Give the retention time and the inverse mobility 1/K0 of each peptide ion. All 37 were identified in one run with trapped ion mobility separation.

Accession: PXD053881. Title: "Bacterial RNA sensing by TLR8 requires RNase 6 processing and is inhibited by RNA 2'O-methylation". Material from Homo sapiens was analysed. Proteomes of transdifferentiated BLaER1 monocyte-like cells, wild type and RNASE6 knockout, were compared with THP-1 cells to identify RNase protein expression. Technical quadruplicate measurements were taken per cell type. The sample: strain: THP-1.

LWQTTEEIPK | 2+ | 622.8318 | 45.2 min | 0.916
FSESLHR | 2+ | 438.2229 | 9.9 min | 0.792
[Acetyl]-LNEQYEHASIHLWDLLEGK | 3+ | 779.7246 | 85.4 min | 0.941
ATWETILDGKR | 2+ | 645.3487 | 54.3 min | 0.966
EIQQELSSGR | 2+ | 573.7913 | 16.9 min | 0.880
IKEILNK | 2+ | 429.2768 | 9.5 min | 0.765
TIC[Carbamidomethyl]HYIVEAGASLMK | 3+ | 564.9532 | 69.9 min | 0.843
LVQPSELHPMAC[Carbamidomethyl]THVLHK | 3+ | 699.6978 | 36.5 min | 0.911
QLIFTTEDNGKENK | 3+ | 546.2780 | 26.3 min | 0.850
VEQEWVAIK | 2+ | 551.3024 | 43.3 min | 0.875
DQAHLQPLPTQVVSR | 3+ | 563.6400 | 45.3 min | 0.784
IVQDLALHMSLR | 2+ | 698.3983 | 58.9 min | 1.027
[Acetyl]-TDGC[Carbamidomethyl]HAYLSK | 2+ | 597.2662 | 16.9 min | 0.925
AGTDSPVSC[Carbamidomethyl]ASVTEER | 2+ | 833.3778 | 27.0 min | 1.005
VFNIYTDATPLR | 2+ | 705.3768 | 66.9 min | 0.981
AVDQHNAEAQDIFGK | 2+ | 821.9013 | 31.1 min | 1.054
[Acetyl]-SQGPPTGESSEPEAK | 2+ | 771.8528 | 18.3 min | 1.020
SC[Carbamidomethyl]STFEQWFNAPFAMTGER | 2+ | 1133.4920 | 88.4 min | 1.208
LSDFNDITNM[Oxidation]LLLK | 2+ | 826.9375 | 83.4 min | 1.078
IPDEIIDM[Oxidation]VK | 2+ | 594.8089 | 51.9 min | 0.895
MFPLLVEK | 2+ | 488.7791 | 67.3 min | 0.821
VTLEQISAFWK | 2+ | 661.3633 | 84.0 min | 0.958
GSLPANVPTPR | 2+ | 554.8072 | 34.1 min | 0.862
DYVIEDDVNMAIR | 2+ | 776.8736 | 72.6 min | 1.023
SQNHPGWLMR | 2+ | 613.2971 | 24.6 min | 0.921
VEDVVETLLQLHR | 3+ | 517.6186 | 79.0 min | 0.787
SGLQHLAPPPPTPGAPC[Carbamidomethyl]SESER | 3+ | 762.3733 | 39.8 min | 0.918
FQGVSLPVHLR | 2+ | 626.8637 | 59.9 min | 0.930
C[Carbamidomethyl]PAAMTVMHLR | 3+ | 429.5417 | 38.3 min | 0.763
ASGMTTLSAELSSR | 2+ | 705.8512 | 50.0 min | 0.980
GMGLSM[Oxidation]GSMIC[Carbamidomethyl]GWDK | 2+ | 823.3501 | 66.1 min | 1.059
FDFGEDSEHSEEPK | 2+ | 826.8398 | 29.9 min | 1.063
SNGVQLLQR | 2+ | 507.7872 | 27.5 min | 0.835
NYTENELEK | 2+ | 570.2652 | 14.9 min | 0.895
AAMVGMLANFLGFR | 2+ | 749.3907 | 93.1 min | 1.015
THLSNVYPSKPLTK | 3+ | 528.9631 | 18.7 min | 0.822
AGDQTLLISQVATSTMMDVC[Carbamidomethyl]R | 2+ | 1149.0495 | 86.0 min | 1.250